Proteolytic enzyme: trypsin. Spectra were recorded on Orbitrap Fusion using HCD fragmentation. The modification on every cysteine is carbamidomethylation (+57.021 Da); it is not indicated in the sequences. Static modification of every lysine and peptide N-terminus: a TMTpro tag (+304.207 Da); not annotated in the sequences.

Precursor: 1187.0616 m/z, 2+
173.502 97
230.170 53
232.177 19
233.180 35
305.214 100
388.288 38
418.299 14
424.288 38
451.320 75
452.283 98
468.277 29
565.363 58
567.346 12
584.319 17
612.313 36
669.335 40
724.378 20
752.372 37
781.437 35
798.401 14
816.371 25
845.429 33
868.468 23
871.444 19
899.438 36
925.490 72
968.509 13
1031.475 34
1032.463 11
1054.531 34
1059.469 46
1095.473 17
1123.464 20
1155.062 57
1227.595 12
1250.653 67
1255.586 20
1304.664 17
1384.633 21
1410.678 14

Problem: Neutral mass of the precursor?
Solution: 2372.109 Da, obtained as 2 × (m/z − 1.00728).

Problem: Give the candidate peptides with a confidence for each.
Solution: FCGM(ox)FCPVEGSSENK (confidence 99%)

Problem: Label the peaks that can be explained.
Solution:
305.214 intact tag
424.288 a1
451.320 y1
452.283 b1
565.363 y2
584.319 a2
612.313 b2
669.335 b3
752.372 b4-CH4SO
781.437 y4
816.371 b4
868.468 y5
899.438 b5-CH4SO
925.490 y6
1054.531 y7
1059.469 b6-CH4SO
1095.473 a6
1123.464 b6
1155.062 p-CH4SO^2
1250.653 y9
1255.586 b8-CH4SO
1384.633 b9-CH4SO
1410.678 y10

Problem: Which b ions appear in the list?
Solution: b1, b2, b3, b4 and b6.

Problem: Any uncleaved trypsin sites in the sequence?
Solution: There are none.

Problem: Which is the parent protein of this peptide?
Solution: Dihydropyrimidinase-related protein 2 (Dpysl2, A0A8I6ANE0), residues 34 to 48.